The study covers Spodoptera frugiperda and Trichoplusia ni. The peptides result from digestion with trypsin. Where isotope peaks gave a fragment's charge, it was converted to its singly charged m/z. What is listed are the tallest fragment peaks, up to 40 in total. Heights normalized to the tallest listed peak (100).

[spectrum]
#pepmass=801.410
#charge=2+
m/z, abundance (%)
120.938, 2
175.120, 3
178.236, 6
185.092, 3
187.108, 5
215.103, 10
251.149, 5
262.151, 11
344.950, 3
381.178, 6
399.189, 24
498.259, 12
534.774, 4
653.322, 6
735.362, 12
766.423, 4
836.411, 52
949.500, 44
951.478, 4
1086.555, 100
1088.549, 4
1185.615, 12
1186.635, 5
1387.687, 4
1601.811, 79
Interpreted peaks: 175.120 = y1, 262.151 = y2, 735.362 = y7, 836.411 = y8, 949.500 = y9, 1086.555 = y10, 1185.615 = y11, 215.103 = b2, 653.322 = b6, 534.774 = y10-H2O²⁺, 399.189 = b4-H2O, 498.259 = b5-H2O, 187.108 = a2, 1601.811 = p, 251.149 = internal HL
Top candidate: DVTTVHLTATTAESR
Match probability: 99%
Could also be: n/a
Mods: none | Elemental formula: C66H112N20O26 | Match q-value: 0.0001 | From protein: Signal recognition particle subunit SRP68 (LOC113492041, A0A7E5VA10) | Protein's organism: Trichoplusia ni | Measured neutral mass: 1600.805 Da